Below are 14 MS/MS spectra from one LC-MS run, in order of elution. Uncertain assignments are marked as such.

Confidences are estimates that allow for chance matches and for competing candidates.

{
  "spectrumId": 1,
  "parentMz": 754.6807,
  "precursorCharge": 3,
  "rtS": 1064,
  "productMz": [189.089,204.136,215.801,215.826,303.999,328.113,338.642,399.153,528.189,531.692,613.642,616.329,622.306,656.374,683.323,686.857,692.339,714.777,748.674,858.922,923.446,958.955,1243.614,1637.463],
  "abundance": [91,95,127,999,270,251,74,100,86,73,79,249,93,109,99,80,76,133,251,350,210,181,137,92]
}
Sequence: ESEAESEEKPESEGKPVSEGK
Probability: 90%
Calculated monoisotopic mass: 2261.0183 Da | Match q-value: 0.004
Interpreted peaks: 858.922 (y16++); 748.674 (prec-H2O+++); 328.113 (b3-H2O); 616.329 (y6); 923.446 (y17++); 958.955 (y18++); 1243.614 (y12); 399.153 (b4-H2O); 204.136 (y2); 622.306 (y12++); 189.089 (a2); 528.189 (b5-H2O)

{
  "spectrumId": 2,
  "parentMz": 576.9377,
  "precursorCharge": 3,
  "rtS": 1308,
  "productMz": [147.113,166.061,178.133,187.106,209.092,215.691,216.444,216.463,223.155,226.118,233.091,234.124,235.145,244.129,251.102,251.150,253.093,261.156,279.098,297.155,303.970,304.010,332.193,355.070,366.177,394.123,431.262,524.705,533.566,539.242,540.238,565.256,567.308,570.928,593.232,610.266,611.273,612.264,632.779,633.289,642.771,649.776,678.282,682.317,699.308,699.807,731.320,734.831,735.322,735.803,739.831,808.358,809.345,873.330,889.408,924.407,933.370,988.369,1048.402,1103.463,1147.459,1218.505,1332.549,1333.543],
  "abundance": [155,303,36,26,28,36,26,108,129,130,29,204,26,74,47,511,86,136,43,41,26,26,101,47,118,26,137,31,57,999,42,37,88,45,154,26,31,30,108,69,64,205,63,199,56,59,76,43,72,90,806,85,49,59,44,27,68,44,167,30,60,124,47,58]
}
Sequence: IHDVTGRDC[+57.0215]Q[+0.9840]DVANK
Probability: 90%
Calculated monoisotopic mass: 1727.7897 Da | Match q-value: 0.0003
Interpreted peaks: 539.242 (y14+++); 739.831 (y13++); 251.150 (b2); 649.776 (b11++); 682.317 (y12++); 147.113 (y1); 431.262 (y4); 261.156 (y2); 223.155 (a2); 366.177 (b3); 632.779 (y11++); 332.193 (y3); 253.093 (int(HD)); 808.358 (y14++); 731.320 (y13-NH3++); 244.129 (y2-NH3); 933.370 (y8-NH3); 699.807 (b12++ M+1); 699.308 (b12++); 570.928 (prec-H2O+++); 734.831 (b13++)

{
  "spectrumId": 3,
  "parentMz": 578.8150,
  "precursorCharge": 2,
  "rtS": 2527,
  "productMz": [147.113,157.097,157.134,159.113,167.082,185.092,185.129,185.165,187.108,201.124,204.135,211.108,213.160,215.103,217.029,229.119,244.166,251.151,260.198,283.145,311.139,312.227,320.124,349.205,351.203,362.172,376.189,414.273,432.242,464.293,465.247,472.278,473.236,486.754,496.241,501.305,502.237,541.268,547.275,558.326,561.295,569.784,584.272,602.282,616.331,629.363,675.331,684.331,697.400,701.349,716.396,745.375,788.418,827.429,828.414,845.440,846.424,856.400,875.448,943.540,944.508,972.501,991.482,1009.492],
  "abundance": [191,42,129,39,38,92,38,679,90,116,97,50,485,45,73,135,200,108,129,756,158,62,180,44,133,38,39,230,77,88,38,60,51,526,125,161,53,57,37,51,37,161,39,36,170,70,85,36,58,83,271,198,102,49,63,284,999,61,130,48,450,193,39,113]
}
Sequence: ALPSIQDSPTK
Probability: 98%
Calculated monoisotopic mass: 1155.6136 Da | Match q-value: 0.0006 | Termini: one end was not made by the enzyme
Interpreted peaks: 486.754 (y9++); 972.501 (y9); 147.113 (y1); 351.203 (b4-H2O); 875.448 (y8); 157.134 (a2); 788.418 (y7); 675.331 (y6); 432.242 (y4); 185.129 (b2); 547.275 (y5)

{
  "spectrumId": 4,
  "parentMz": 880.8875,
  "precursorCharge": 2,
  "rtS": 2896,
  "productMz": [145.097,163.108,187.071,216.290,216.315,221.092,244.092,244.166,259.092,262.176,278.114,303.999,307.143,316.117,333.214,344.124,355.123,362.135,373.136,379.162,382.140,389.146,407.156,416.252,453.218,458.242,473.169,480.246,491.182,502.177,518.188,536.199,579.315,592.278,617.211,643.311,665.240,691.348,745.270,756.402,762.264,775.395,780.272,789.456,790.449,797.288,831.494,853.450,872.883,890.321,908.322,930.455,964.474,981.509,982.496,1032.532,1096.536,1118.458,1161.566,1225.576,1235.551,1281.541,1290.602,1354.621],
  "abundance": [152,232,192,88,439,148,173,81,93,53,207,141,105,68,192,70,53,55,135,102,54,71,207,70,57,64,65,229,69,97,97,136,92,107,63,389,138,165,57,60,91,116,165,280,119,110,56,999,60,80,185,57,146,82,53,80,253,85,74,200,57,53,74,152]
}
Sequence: YGGEEEDQPIYM[+31.9898]AVK
Probability: 85%
Calculated monoisotopic mass: 1759.7611 Da | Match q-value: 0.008
Interpreted peaks: 853.450 (y7); 643.311 (y5); 1096.536 (y9); 480.246 (y4); 278.114 (b3); 407.156 (b4); 1225.576 (y10); 187.071 (int(GE)); 908.322 (b8); 244.092 (int(DQ)); 780.272 (b7); 1354.621 (y11); 221.092 (b2); 964.474 (y8-NH3); 665.240 (b6); 536.199 (b5); 373.136 (int(EDQ)); 379.162 (a4); 502.177 (int(EEDQ)); 518.188 (b5-H2O); 259.092 (int(EE)); 762.264 (b7-H2O); 1118.458 (b10); 981.509 (y8); 890.321 (b8-H2O); 389.146 (b4-H2O); 756.402 (y6); 1281.541 (b11); 355.123 (int(EDQ-H2O))

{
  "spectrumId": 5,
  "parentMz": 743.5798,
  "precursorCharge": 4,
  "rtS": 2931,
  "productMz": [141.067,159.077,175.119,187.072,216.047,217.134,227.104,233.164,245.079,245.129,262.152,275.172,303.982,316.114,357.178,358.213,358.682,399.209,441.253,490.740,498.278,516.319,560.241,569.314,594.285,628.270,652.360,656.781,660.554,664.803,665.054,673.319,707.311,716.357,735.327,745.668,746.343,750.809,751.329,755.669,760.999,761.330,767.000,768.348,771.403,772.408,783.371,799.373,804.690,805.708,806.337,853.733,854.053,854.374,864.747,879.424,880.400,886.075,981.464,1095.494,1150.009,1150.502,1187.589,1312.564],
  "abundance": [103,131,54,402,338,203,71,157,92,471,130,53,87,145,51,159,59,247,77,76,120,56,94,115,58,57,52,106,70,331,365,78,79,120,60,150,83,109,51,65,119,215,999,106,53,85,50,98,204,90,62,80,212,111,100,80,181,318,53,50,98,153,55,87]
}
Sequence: ADEPFIPSRGDSAQSTGC[+57.0215]DTYM[+15.9949]AVHSR
Probability: 99%
Calculated monoisotopic mass: 2970.2872 Da | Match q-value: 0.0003 | Termini: one end was not made by the enzyme
Interpreted peaks: 767.000 (y21+++); 245.129 (y2-NH3); 187.072 (b2); 665.054 (y24++++ M+1); 664.803 (y24++++); 886.075 (y24+++); 399.209 (y3); 804.690 (y22+++); 358.213 (int(PFI)); 1150.502 (y21++ M+1); 316.114 (b3); 159.077 (a2); 262.152 (y2); 716.357 (y6); 498.278 (y4); 569.314 (y5); 750.809 (y13++); 656.781 (y11++); 1150.009 (y21++); 560.241 (b5); 245.079 (int(DE)); 1312.564 (y11); 879.424 (y7); 853.733 (y23+++); 707.311 (y12++); 673.319 (b6); 490.740 (y8++); 227.104 (int(EP)); 806.337 (y14-NH3++); 358.682 (y6++); 628.270 (y10++); 175.119 (y1); 652.360 (y6-CH4SO); 1095.494 (y9)

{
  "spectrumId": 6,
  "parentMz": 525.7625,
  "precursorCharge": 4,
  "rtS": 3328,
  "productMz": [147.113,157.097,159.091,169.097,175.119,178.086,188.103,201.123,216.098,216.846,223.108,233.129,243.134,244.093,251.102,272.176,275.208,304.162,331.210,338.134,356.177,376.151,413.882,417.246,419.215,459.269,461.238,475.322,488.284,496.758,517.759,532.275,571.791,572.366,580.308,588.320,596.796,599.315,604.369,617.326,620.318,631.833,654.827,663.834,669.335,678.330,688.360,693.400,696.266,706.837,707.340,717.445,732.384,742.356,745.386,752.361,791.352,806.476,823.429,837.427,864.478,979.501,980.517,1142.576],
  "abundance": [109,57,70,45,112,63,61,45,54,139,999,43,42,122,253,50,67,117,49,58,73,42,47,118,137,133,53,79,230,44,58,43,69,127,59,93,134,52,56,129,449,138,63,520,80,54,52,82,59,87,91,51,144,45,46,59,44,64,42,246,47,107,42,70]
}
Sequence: AAWGK[+57.0215]VGGHAAEYGAEALER
Probability: 60%
Other contenders: AAWGKVGGH[+57.0215]AAEYGAEALER 10%
Interpreted peaks, taking the likeliest candidate: 488.284 (y4); 596.796 (b12++); 617.326 (y5); 417.246 (y3); 304.162 (y2); 175.119 (y1); 707.340 (b14++ M+1); 706.837 (b14++); 159.091 (imm. W); 678.330 (b13++); 461.238 (b9++); 599.315 (y5-H2O); 688.360 (y6); 745.386 (y7); 742.356 (b15++); 496.758 (b10++); 532.275 (b11++)

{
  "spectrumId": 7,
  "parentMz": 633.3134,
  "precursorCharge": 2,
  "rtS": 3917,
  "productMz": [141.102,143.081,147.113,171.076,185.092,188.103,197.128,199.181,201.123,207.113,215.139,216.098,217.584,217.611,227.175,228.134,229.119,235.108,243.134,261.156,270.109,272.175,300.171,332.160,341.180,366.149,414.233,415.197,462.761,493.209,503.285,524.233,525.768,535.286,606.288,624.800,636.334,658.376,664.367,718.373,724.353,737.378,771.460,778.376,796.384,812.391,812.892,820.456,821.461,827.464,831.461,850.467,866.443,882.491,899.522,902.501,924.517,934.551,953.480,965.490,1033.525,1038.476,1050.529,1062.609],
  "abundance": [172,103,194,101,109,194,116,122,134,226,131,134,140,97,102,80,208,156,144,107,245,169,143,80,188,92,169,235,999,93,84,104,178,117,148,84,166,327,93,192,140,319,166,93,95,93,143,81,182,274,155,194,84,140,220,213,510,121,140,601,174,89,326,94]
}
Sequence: NTPSFLIAC[+57.0215]N[+0.9840]K
Probability: 75%
Interpreted peaks: 1050.529 (y9); 147.113 (y1); 188.103 (a2); 525.768 (y9++); 606.288 (y5); 953.480 (y8); 216.098 (b2); 493.209 (y4); 624.800 (prec-NH3++); 866.443 (y7)

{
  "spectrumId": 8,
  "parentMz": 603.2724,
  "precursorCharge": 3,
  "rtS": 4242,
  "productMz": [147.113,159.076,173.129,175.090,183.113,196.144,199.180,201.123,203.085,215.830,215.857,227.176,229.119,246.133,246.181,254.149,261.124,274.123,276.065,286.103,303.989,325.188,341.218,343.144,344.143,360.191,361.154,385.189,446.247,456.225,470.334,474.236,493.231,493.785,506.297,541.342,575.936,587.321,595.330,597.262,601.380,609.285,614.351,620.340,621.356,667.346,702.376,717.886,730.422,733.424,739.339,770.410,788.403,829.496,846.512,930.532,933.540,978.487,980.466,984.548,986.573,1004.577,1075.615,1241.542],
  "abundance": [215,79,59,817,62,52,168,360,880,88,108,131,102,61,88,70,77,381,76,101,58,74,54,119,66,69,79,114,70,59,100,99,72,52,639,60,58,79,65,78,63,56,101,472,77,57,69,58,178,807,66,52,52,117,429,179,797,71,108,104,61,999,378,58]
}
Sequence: no peptide assigned

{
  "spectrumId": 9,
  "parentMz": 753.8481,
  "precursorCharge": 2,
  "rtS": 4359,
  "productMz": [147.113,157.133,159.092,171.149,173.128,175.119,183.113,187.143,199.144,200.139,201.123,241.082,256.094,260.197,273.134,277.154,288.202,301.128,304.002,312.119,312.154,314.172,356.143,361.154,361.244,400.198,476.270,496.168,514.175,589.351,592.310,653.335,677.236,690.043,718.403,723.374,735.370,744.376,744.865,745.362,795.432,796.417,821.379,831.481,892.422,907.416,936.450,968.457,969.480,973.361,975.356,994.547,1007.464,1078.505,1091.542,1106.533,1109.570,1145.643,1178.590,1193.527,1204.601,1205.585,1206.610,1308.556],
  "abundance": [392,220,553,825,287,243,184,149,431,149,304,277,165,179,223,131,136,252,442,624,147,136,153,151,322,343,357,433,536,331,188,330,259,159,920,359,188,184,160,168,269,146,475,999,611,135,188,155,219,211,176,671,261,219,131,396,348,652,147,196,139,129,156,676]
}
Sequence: VVDDWANDGW[+31.9898]GLK
Probability: 85%
Calculated monoisotopic mass: 1505.6787 Da | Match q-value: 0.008
Interpreted peaks: 171.149 (a2); 1308.556 (y11); 892.422 (y8); 159.092 (imm. W); 821.379 (y7); 199.144 (b2); 147.113 (y1); 1078.505 (y9); 1193.527 (y10); 592.310 (y5); 260.197 (y2); 314.172 (b3)

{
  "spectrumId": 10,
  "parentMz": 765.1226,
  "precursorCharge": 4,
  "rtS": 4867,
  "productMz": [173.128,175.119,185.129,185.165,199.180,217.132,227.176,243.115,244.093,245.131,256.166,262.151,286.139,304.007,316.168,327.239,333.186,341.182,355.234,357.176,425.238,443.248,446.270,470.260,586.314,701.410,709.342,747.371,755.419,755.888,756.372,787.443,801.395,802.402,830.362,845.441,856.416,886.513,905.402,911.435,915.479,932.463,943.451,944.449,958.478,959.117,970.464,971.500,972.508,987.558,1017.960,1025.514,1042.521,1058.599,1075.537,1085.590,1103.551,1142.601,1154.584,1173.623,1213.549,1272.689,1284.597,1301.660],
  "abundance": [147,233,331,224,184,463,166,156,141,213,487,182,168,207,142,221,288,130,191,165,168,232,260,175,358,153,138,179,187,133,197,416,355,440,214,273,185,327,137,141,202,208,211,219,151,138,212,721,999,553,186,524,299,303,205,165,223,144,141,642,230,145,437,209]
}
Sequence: GVMTTGSDTGVSVIQAHDVQNPLHFGEMK isolated at M+2
Probability: 45%
Other contenders: DLQSEFGIARGPHPGGFRPSTWSQDASR isolated at M+1 5%
Interpreted peaks, taking the likeliest candidate: 1025.514 (y18++); 1103.551 (y20++); 970.464 (b28+++); 932.463 (y16++); 958.478 (y8); 1154.584 (b23++)

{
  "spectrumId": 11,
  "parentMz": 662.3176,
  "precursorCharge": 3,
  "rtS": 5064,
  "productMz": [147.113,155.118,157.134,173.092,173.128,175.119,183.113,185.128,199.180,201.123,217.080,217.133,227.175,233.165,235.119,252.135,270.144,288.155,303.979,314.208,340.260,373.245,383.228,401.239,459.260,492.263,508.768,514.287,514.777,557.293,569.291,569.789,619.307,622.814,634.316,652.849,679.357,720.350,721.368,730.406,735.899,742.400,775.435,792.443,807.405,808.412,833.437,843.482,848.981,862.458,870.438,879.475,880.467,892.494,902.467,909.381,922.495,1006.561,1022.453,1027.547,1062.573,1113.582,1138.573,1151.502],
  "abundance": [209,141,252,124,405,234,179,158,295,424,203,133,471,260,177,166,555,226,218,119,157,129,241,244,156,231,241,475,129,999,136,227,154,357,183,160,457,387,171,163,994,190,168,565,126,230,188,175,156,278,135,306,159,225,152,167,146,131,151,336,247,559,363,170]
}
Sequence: DETMREFLELTEQSQK isolated at M+1
Probability: 90%
Calculated monoisotopic mass: 1982.9255 Da | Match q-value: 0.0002
Interpreted peaks: 720.350 (y6); 147.113 (y1); 217.080 (a2); 833.437 (y7); 1151.502 (b9); 909.381 (b7); 619.307 (y5); 1022.453 (b8); 870.438 (y14++); 173.092 (y3-NH3++)

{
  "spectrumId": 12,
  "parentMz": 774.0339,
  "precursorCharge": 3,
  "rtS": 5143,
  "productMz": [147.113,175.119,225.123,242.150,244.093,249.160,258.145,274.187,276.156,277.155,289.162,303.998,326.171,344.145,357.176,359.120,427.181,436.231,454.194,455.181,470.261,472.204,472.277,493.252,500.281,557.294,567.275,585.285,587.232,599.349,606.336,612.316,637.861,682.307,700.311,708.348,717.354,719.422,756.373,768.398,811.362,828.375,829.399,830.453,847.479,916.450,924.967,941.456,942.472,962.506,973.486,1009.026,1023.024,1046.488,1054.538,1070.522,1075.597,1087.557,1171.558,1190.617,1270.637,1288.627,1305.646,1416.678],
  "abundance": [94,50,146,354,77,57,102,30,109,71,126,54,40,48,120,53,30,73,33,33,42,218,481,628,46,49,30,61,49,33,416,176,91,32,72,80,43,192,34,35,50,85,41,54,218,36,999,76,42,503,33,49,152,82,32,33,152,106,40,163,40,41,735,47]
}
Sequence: SFPDQFSTGEPPSLDDVPEVR isolated at M+1
Probability: 65%
Interpreted peaks: 612.316 (y11++); 175.119 (y1); 500.281 (y4); 942.472 (y8); 829.399 (y7); 599.349 (y5); 274.187 (y2)

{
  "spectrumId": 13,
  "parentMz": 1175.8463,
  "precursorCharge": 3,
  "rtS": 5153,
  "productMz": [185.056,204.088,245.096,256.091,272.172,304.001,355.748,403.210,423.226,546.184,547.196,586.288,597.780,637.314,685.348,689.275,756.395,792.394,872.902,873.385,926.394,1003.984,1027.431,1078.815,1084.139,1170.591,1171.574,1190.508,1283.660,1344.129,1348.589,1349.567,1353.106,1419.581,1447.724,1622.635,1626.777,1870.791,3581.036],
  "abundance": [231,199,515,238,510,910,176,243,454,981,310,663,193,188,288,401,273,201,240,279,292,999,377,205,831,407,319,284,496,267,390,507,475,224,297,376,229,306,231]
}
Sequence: DSAPM[+15.9949]GEDPTLSLHSVTFDSAGTYTC[+57.0215]EAYMPR isolated at M+3
Probability: 60%
Other contenders: DSAP[+15.9949]MGEDPTLSLHSVTFDSAGTYTC[+57.0215]EAYMPR isolated at M+3 15%; DSAPMGEDP[+15.9949]TLSLHSVTFDSAGTYTC[+57.0215]EAYMPR isolated at M+3 15%
Interpreted peaks, taking the likeliest candidate: 546.184 (int(PM[+15.9949]GED)); 272.172 (y2); 1348.589 (y11); 1027.431 (y8); 926.394 (y7); 1190.508 (y9); 1344.129 (y24-NH3++); 403.210 (y3); 256.091 (b3-H2O); 185.056 (b2-H2O); 1419.581 (y12); 637.314 (y5)

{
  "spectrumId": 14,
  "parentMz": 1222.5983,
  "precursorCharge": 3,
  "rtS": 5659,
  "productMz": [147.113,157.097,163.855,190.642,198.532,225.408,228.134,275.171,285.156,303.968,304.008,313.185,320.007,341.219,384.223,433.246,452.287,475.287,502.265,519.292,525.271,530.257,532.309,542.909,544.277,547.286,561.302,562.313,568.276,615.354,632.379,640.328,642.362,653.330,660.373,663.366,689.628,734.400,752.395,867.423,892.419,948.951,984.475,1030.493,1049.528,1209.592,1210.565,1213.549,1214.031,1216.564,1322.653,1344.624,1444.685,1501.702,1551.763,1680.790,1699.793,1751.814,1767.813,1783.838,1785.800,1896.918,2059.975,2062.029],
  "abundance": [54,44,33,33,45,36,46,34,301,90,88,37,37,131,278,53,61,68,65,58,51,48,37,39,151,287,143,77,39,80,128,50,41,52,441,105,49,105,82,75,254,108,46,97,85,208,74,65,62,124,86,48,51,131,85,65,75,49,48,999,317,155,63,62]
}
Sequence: LPSKPETPFEESDEIGSAAETQLC[+57.0215]DSLATSSLQK
Probability: 90%
Calculated monoisotopic mass: 3664.7302 Da | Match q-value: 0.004
Interpreted peaks: 1209.592 (y11); 1896.918 (b18-H2O); 1216.564 (prec-H2O+++); 948.951 (b18-H2O++); 734.400 (y7); 663.366 (y6); 1322.653 (y12); 1551.763 (y14); 1049.528 (y10); 562.313 (y5); 867.423 (y16-H2O++); 1699.793 (b15); 475.287 (y4); 1680.790 (y15); 2062.029 (y20-H2O); 147.113 (y1); 653.330 (y12-NH3++); 525.271 (y10++); 640.328 (int(PSKPET)); 1751.814 (y16); 1767.813 (y33-H2O++); 984.475 (b19-H2O++); 313.185 (int(PSK)); 275.171 (y2)

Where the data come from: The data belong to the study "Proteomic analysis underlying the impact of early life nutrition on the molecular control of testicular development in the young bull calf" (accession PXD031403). Species: Bos taurus. Conditions of this sample: material: testes parenchyma. Digestion enzyme: trypsin. The instrument in this experiment was Q Exactive; ions were fragmented by HCD.